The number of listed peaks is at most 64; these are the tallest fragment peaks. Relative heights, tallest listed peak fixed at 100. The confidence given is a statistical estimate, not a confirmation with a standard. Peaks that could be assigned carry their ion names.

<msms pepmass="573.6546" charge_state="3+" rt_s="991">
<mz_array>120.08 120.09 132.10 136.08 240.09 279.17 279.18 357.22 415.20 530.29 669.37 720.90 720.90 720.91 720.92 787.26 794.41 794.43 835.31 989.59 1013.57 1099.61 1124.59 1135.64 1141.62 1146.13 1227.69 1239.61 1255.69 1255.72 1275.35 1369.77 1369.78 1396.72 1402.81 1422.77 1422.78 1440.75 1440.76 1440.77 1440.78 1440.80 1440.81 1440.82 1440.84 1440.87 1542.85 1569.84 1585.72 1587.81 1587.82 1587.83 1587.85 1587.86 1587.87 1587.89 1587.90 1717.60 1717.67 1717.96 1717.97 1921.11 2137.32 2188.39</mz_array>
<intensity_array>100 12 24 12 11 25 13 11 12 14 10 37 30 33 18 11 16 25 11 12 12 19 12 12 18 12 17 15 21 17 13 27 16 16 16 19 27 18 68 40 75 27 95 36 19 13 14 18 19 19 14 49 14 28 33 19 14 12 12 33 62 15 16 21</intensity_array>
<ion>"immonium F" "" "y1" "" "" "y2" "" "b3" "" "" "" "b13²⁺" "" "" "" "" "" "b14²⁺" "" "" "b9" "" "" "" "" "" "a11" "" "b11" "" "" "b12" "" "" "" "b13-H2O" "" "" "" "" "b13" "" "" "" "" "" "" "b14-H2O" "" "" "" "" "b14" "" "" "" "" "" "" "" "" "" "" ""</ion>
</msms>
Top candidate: SIRKEVKGDLENAFL
Probability correct: 90%
Mods: none | Chemical formula: C76H127N21O24 | Monoisotopic mass: 1717.9363 Da | Precursor error: +3.3 ppm | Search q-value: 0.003

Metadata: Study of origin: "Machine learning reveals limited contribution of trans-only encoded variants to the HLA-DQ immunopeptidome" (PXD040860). Origin (species): Homo sapiens. Sample conditions: run type: fraction series; strain: IHW09023; material: HLA-homozygous B lymphoblastoid cells; medium: RPMI with 15% fetal bovine serum and sodium pyruvate; extract: HLA-DQ-bound peptides (SPVL3 antibody affinity eluate); fraction: RP-HPLC fraction 22. The peptides under study were measured in the absence of a protease digestion step. The mass spectrometer used for acquisition was TripleTOF 5600.